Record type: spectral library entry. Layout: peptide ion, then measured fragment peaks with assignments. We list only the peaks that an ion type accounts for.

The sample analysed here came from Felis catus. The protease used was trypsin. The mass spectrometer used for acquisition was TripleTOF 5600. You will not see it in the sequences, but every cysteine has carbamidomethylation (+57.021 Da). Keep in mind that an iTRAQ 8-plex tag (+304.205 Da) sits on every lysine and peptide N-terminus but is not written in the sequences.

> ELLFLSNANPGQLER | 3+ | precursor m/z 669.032
158.092 0.10 "y1-NH3"
175.119 0.44 "y1"
186.087 0.14 "int NA"
202.082 0.11 "int SN"
283.141 0.23 "int ANP"
406.263 0.08 "a1"
434.253 0.87 "b1"
519.348 0.11 "a2"
545.309 0.08 "y4"
547.334 0.95 "b2"
602.318 0.15 "y5"
632.417 0.13 "a3"
660.425 1.00 "b3"
682.343 0.09 "y6-NH3"
699.378 0.92 "y6"
807.499 0.25 "b4"
813.414 0.26 "y7"
920.560 0.07 "b5"
989.578 0.07 "b6-H2O"
998.510 0.09 "y9"
1068.508 0.07 "y10-NH3"
1085.525 0.14 "y10"
Match probability: 0.99

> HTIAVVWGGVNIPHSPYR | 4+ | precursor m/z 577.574
110.072 0.83 "immonium H"
136.076 0.32 "immonium Y"
159.091 0.51 "immonium W"
175.118 0.35 "y1"
263.159 0.19 "b2-H2O 2+"
272.162 0.26 "b2 2+"
301.129 0.14 "int WGG"
305.213 0.33 "tag ion"
418.206 0.12 "y3-NH3"
435.232 0.13 "y3"
442.273 0.51 "b1"
522.273 0.23 "y4"
533.281 0.13 "y9-NH3 2+"
543.315 0.17 "b2"
638.395 0.12 "b3-H2O"
656.399 0.12 "b3"
727.437 0.30 "b4"
739.360 0.12 "y6-NH3"
756.380 1.00 "y6"
826.512 0.18 "b5"
983.496 0.13 "y8"
Match probability: 0.90

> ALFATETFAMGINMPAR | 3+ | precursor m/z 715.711
158.093 0.19 "y1-NH3"
175.119 0.80 "y1"
285.158 0.22 "int GIN"
326.181 0.63 "y3-NH3"
343.209 0.48 "y3"
376.250 0.81 "b1"
461.343 0.19 "a2"
474.243 0.16 "y4"
489.328 1.00 "b2"
588.291 0.43 "y5"
608.398 0.18 "a3"
636.406 0.86 "b3"
701.380 0.14 "y6"
707.434 0.65 "b4"
758.401 1.00 "y7"
790.466 0.34 "b5-H2O"
808.493 0.26 "b5"
889.427 0.48 "y8"
960.484 0.34 "y9"
1020.568 0.16 "b7-H2O"
1107.551 0.23 "y10"
Match probability: 0.90